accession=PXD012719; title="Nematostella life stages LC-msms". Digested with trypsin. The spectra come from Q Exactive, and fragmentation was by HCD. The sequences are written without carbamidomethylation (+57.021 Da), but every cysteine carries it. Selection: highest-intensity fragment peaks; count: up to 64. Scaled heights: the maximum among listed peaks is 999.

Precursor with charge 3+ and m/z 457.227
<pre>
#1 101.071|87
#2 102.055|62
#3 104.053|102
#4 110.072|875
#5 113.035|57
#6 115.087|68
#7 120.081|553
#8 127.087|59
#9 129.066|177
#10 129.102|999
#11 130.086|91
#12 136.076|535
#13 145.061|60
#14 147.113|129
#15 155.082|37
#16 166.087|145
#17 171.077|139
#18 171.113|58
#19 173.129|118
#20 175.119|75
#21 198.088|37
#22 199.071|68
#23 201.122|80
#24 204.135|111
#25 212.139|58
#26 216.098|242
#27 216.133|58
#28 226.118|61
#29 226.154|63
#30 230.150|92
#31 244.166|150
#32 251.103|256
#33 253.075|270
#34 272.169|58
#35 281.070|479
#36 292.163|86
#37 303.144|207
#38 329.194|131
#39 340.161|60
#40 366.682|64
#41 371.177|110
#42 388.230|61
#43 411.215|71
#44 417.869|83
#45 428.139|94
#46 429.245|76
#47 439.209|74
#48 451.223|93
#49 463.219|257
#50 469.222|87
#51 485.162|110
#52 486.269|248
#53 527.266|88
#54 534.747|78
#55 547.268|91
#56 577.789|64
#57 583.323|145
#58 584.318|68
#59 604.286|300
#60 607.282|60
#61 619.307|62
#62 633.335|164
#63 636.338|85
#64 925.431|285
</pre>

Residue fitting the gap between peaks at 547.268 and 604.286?
The interval measures 57.018 and matches glycine (G), residue mass 57.021.

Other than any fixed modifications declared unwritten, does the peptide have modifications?
No, there is none to report.

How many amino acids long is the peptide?
12 residues.

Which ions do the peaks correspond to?
- immonium H, 110.072
- immonium F, 120.081
- y1, 166.087
- b2-H2O, 198.088
- b2-NH3, 199.071
- b2, 216.098
- y2, 303.144
- y6++, 371.177
- HGPF internal, 439.209
- precursor-H2O+++, 451.223
- y8++, 463.219
- y9++, 527.266
- y4, 547.268
- y10++, 577.789
- y5, 604.286
- y8, 925.431

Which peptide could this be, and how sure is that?
TNTKPSHGPFHF (0.99)

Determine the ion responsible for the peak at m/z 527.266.
m/z 527.266 is due to y9++, that is, the last 9 residues (KPSHGPFHF), charge 2+.

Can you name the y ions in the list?
y1, y2, y4, y5, y6, y8, y9 and y10.